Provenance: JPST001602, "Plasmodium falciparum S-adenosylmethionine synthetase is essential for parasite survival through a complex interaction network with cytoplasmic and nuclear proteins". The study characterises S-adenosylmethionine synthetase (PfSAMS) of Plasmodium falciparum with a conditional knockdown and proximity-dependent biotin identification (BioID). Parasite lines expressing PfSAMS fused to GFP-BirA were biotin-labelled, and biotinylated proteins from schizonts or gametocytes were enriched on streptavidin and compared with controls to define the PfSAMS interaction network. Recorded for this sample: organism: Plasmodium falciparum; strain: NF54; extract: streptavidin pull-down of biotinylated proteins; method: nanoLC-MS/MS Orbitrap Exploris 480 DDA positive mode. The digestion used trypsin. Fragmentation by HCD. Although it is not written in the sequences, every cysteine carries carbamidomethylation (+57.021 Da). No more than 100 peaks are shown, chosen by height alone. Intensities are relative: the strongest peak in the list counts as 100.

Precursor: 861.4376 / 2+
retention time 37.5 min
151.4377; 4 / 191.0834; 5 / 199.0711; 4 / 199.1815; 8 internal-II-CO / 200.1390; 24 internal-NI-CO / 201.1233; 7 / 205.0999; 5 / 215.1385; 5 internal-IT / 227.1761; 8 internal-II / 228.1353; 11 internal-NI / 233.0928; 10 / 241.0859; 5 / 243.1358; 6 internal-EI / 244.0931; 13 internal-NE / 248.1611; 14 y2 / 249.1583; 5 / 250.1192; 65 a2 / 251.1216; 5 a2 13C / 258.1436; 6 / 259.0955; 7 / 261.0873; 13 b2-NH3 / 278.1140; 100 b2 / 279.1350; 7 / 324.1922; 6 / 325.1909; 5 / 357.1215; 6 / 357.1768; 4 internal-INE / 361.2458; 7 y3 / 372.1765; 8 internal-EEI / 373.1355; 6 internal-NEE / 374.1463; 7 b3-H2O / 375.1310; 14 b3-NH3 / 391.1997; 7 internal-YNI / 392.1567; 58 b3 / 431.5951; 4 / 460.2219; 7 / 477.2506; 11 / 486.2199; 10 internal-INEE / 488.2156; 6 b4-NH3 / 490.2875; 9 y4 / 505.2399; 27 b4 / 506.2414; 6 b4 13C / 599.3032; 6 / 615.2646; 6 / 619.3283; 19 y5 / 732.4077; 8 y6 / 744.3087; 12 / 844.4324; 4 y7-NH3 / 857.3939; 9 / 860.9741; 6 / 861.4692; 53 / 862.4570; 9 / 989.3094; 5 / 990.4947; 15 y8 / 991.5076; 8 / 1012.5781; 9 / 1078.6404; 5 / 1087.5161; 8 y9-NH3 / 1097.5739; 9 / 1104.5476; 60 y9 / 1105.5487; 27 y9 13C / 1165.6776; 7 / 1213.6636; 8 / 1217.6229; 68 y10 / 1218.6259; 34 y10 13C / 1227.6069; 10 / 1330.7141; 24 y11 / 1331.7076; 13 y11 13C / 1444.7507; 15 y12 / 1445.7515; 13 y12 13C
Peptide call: NYNIINEEIEEITK - 0.99
Modified residues: none
Chemical formula: C75H120N18O28
Theoretical neutral mass: 1720.8519 Da
Backbone bonds with an ion: 10 of 13
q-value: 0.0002